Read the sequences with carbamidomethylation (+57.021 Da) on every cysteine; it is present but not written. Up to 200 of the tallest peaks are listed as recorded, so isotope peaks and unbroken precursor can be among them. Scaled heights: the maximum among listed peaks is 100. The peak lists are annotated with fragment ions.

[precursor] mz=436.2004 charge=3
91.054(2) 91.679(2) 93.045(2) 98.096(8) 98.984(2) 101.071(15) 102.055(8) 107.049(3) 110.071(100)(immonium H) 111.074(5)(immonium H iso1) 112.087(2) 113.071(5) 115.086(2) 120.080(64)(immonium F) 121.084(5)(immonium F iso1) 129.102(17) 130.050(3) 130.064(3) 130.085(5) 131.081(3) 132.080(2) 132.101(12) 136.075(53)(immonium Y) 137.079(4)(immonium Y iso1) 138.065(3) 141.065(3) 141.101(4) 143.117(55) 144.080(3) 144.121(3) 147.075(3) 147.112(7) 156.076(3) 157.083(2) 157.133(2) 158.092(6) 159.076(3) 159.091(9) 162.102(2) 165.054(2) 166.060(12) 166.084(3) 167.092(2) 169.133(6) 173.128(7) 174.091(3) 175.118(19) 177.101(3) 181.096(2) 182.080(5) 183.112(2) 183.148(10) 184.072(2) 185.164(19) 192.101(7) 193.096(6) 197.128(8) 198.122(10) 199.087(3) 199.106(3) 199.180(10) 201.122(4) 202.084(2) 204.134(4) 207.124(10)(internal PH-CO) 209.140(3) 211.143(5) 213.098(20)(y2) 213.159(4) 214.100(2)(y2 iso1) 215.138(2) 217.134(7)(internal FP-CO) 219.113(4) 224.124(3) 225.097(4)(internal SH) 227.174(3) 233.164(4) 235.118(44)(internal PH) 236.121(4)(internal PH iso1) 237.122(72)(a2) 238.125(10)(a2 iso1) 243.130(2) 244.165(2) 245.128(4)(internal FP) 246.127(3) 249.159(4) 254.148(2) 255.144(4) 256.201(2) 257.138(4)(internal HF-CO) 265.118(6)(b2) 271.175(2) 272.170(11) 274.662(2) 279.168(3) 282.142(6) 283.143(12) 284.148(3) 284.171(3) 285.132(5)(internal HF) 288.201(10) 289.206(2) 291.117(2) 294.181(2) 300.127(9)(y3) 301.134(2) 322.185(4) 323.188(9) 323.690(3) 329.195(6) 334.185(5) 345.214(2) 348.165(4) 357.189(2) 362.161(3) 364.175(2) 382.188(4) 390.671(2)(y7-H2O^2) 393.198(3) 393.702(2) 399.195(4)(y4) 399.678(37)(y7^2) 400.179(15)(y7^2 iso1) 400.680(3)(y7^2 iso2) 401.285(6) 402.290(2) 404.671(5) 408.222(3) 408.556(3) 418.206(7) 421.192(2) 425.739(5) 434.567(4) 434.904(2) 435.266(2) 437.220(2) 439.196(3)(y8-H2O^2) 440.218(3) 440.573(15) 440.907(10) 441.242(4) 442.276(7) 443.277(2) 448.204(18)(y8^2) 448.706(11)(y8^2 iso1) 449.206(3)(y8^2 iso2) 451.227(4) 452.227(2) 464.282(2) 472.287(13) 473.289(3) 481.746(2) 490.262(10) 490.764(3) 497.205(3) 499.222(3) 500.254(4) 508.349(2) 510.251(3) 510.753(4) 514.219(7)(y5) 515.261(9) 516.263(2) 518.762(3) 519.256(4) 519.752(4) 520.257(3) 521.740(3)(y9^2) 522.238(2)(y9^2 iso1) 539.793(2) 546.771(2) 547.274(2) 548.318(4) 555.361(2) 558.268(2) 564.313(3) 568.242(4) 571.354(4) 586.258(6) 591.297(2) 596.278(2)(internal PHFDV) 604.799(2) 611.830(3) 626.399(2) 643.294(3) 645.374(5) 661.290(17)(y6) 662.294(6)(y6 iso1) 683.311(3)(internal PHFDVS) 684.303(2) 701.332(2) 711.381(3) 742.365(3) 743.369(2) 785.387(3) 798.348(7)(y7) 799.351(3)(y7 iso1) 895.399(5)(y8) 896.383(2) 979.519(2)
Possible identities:
- TYFPHFDVSHG [firm]
PTMs: none
Chemical formula: C62H79N15O17
Monoisotopic mass: 1305.5778 Da
Mass error: +1.2 ppm
Share of listed intensity explained: 44%
Bonds covered: 8 of 10

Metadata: Recorded for this sample: material: lung. Protein cleavage by trypsin. Ions fragmented via HCD.